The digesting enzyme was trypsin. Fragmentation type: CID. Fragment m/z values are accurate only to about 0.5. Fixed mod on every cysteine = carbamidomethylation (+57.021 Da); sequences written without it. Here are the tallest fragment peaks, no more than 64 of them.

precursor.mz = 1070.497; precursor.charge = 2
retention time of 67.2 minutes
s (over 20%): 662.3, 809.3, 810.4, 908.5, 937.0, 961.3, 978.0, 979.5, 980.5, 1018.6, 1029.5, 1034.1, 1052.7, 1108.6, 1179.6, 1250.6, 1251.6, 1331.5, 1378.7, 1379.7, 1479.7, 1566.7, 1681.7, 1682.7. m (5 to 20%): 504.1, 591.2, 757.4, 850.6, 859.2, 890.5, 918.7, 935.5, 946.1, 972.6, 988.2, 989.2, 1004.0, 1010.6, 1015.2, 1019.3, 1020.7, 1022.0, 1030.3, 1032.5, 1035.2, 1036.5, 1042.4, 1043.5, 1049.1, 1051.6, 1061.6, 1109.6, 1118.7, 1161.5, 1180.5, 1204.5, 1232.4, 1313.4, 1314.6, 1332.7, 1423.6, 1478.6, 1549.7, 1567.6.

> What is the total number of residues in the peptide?
Number of residues: 20.

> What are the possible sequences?
- ANCIDSTQAAEAVFASEVEK [near certain]

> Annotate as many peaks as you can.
{"y4": 504.1, "y5": 591.2, "y6": 662.3, "y7": 809.3, "y7 iso1": 810.4, "b8 or y8-H2O": 890.5, "y8": 908.5, "b9": 961.3, "y18²⁺": 978.0, "y9": 979.5, "y9 iso1": 980.5, "b10": 1032.5, "precursor-H2O²⁺": 1061.6, "y10": 1108.6, "y10 iso1": 1109.6, "b11 or y11-H2O": 1161.5, "y11": 1179.6, "y11 iso1": 1180.5, "b12": 1232.4, "y12": 1250.6, "y12 iso1": 1251.6, "b13-H2O": 1313.4, "b13-NH3": 1314.6, "b13": 1331.5, "b13 iso1": 1332.7, "y13": 1378.7, "y13 iso1": 1379.7, "b14": 1478.6, "y14": 1479.7, "b15 or y15-NH3": 1549.7, "y15": 1566.7, "y15 iso1": 1567.6, "y16": 1681.7, "y16 iso1": 1682.7}